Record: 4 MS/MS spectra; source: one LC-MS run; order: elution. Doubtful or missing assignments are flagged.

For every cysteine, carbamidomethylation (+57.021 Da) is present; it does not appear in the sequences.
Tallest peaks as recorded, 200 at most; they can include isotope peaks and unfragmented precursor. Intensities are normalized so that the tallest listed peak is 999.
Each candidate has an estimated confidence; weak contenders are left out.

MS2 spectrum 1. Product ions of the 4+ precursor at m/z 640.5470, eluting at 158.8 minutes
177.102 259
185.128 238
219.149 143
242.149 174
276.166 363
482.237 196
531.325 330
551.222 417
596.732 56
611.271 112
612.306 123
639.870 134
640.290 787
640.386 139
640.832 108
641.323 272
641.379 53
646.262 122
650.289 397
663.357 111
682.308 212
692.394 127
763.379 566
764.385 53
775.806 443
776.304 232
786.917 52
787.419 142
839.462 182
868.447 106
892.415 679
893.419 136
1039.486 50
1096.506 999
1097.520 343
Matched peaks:
* 775.806 = b(14)++
* 776.304 = b(14)++ isotope
* 839.462 = y(7)
* 692.394 = y(6)
* 646.262 = b(11)++
* 596.732 = b(10)++
Suggested sequence: HVCCSGHPEQVSGDPAFVELFGK isolated at M+2
Reliability: 60%
Next best: none of these (40%)

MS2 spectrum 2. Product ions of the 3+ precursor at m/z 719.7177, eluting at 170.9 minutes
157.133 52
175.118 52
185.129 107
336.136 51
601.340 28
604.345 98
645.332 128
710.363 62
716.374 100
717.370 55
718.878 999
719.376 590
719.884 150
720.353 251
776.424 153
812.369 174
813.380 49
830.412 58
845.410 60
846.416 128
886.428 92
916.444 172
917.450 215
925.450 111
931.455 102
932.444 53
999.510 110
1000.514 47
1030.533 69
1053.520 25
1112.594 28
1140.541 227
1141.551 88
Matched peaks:
* 719.376 = precursor+++
* 776.424 = y(15)-H2O++
* 999.510 = b(9)
* 931.455 = y(9)
* 716.374 = y(7)
* 604.345 = b(11)-H2O++
* 886.428 = b(8)
* 830.412 = y(8)
* 175.118 = y(1)
* 1000.514 = b(9) isotope
* 1112.594 = b(10)
* 601.340 = y(6)
Suggested sequence: LDRDSEGLLLLTNDGGLQAR isolated at M+1
Reliability: 90%
Monoisotopic mass: 2155.1233 Da
Cleavages seen: 8 of 19
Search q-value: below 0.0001
Protein's organism: Pseudomonas putida

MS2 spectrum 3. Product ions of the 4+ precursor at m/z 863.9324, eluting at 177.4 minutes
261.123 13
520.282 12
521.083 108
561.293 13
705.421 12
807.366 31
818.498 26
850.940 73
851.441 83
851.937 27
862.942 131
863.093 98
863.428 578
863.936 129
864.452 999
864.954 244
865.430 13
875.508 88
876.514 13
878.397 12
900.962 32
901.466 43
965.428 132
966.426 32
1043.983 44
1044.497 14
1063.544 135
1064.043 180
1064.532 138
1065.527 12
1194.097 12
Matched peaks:
* 1064.043 = b(19)++ isotope
* 1063.544 = b(19)++
* 965.428 = y(9)
* 901.466 = b(16)++ isotope
* 900.962 = b(16)++
* 966.426 = y(9) isotope
* 807.366 = y(7)
* 261.123 = int. PY
* 561.293 = y(5)
* 878.397 = y(8)
Suggested sequence: AELLHWANANLQRPGEPVEPYVSADMVDTAR isolated at M+3
Reliability: 60%
Next best: none of these (40%)

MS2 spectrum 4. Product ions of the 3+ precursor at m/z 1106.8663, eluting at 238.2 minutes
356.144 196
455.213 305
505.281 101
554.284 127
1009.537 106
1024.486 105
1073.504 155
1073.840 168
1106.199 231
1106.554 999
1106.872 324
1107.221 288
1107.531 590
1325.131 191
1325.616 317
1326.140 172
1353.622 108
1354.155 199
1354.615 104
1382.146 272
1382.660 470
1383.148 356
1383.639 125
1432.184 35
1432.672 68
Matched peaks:
* 455.213 = b(4)
* 1382.146 = y(26)++
* 1106.199 = precursor+++
* 1354.155 = b(26)++
* 356.144 = int. PEE
* 1325.131 = y(24)++
* 554.284 = b(5)
* 1353.622 = y(25)++
* 1024.486 = y(9)
Suggested sequence: VPEEVGGPGANYVFLSSMIHAHADDLFQGMK isolated at M+2
Reliability: 60%
Next best: none of these (40%)

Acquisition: The biological source of the sample is Pseudomonas putida KT2440. Recorded for this sample: strain: PaW85 (KT2440 isogenic); material: whole cells; genotype: rluA deletion; medium: M9 glucose + casamino acids; time: mid-log phase. The peptides result from digestion with trypsin. MS/MS acquired on LTQ Orbitrap XL.